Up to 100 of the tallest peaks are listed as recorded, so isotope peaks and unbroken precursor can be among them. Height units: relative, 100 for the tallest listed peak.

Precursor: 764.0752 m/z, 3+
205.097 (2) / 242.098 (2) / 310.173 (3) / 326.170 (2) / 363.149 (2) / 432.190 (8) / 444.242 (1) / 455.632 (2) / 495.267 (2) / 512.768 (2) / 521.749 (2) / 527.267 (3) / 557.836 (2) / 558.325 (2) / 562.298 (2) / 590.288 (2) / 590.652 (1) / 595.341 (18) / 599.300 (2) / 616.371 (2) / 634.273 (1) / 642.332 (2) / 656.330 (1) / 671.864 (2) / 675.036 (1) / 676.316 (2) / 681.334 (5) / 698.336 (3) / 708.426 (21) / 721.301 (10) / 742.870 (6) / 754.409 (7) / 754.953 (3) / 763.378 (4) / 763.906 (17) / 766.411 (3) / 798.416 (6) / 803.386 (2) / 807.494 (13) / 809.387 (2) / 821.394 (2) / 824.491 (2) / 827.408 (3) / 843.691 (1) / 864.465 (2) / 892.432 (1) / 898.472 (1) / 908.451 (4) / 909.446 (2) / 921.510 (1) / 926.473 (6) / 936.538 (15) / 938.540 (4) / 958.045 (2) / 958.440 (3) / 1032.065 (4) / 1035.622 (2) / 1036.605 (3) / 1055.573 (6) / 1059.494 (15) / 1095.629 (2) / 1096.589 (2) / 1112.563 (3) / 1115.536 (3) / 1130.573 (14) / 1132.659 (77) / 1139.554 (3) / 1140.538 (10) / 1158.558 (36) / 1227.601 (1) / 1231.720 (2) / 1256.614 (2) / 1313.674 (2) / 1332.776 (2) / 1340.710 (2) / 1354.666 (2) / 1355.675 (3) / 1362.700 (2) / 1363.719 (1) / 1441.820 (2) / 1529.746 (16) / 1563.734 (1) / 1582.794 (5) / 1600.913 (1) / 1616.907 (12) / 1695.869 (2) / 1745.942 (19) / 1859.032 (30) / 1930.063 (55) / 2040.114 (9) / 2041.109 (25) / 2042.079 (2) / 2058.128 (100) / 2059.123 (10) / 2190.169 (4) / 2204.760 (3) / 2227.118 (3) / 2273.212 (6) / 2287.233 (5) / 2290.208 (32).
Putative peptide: TMQALEFHTVPVEVLAK(hib)YK, probable, 90%
PTMs: hydroxyisobutyrylation on K17; Monoisotopic mass: 2289.2079 Da; Precursor mass error: -1.8 ppm; Backbone bonds with an ion: 15 of 18; From protein: Galectin-3-binding protein (Lgals3bp, Q07797); Residues: 377-395; Neutral mass: 2289.204 Da; Order taken from the database: T1-M2, A16-K17, Y18-K19
Identified fragments: {"205.097": "a2", "310.173": "y2", "326.170": "PVE internal", "432.190": "b4", "527.267": "b5-H2O", "557.836": "y9-H2O 2+", "558.325": "y9-NH3 2+", "595.341": "y4", "616.371": "y10 2+", "708.426": "y5", "803.386": "b7-H2O", "807.494": "y6", "821.394": "b7", "864.465": "y14-H2O 2+", "921.510": "y15-NH3 2+", "936.538": "y7", "958.440": "b8", "1035.622": "y8", "1059.494": "b9", "1132.659": "y9", "1140.538": "b10-H2O", "1158.558": "b10", "1231.720": "y10", "1332.776": "y11", "1354.666": "b12", "1582.794": "b14", "1616.907": "y13", "1695.869": "b15", "1745.942": "y14", "1859.032": "y15", "1930.063": "y16", "2040.114": "y17-H2O", "2041.109": "y17-NH3", "2058.128": "y17", "2059.123": "y17 isotope", "2290.208": "precursor"}

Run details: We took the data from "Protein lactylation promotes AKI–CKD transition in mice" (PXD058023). The specimen is from Mus musculus. Sample details: material: kidney. Proteolytic enzyme: trypsin. Data acquired on timsTOF Pro. These are deconvoluted peaks, so an ion of higher charge, the precursor included, can appear at its 1+ m/z.